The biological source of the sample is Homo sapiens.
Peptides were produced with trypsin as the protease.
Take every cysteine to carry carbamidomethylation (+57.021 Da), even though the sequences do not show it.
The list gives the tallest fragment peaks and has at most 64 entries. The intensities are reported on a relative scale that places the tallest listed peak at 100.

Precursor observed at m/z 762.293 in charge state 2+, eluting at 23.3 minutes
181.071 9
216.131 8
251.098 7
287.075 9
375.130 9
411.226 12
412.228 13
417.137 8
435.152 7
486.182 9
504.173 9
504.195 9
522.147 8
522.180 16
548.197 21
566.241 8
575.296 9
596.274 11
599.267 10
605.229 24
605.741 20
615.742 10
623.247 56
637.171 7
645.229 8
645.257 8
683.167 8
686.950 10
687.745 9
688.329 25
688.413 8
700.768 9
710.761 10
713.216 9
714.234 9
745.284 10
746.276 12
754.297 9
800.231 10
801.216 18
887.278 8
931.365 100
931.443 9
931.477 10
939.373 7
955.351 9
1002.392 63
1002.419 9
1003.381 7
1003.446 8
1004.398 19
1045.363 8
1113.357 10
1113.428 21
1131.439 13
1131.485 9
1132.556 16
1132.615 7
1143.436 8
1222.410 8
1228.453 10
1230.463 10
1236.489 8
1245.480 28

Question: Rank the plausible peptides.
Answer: DYNEAY[+79.9663]NYYTK
P(correct): 98%

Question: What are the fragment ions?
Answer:
| m/z | ion |
|---|---|
| 931.365 | y6 |
| 1002.392 | y7 |
| 623.247 | y9++ |
| 1245.480 | y9 |
| 688.329 | y5 |
| 1113.428 | y8-H2O |
| 522.180 | b4 |
| 1131.439 | y8 |
| 411.226 | y3 |
| 1113.357 | b8 |
| 1228.453 | y9-NH3 |
| 504.173 | b4-H2O |
| 375.130 | b3-H2O |

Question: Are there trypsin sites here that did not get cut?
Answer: No, none.

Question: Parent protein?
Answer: DnaJ homolog subfamily C member 7 (DNAJC7, Q99615), residues 43 to 53.

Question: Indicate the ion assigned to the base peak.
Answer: It is y6 at m/z 931.365: the last 6 residues (YNYYTK), charge 1+.

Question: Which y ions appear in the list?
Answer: y3, y5, y6, y7, y8 and y9.